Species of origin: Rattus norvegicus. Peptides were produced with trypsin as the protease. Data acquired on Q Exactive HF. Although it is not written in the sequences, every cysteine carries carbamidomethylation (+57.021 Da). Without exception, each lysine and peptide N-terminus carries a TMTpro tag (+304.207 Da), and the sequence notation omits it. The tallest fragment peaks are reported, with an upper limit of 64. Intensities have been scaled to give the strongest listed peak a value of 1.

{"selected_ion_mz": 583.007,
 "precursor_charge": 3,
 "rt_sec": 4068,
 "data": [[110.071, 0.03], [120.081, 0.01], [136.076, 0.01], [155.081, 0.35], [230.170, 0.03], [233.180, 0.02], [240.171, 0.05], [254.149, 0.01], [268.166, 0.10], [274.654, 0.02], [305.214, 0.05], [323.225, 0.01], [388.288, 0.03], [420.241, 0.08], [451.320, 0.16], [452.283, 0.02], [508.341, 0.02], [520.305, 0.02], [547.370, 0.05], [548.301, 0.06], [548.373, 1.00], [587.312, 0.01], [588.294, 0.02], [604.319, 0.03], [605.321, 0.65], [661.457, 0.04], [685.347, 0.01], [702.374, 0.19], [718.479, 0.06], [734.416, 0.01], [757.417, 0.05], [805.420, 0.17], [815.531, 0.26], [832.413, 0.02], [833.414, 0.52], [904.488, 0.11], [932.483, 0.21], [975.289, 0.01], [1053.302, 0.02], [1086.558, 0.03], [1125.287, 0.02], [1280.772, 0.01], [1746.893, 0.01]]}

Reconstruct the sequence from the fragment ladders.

The precursor m/z of 583.007 at charge 3+ translates to a neutral mass of 1745.999 Da.

The y ions, taken from the C-terminus, build up from water plus a proton (19.018):
y1 451.320: +432.302 = K(+304.21)
y2 548.373: +97.053 = P
y3 661.457: +113.084 = L/I
y4 718.479: +57.022 = G
y5 815.531: +97.052 = P
Delta (MH+ - last y): 931.48 = unidentified residues

Start at 1.007 (a proton) and follow the b series from the N-terminus:
b1 420.241: +419.234 = D with the terminal +304.21
b2 548.301: +128.060 = Q
b3 605.321: +57.020 = G
b4 702.374: +97.053 = P
b5 833.414: +131.040 = M
b6 932.483: +99.069 = V
b8 1086.558: +154.075 = maybe G + P; order not shown
What remains between the final b ion and the whole peptide (MH+, less water)? 642.44 = unidentified residues

The peptide in the match is DQGPMVPGLPK, at 1746.000 Da by calculation. These steps cannot tell L from I.

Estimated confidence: confident
Assignments:
548.373,y2
605.321,b3
833.414,b5
155.081,int(GP)
815.531,y5
932.483,b6
702.374,b4
805.420,a5
451.320,y1
904.488,a6
268.166,int(PGL)
420.241,b1
718.479,y4
548.301,b2
305.214,intact tag
661.457,y3
1086.558,b8
520.305,a2
588.294,b3-NH3
587.312,b3-H2O
685.347,b4-NH3
254.149,int(VPG)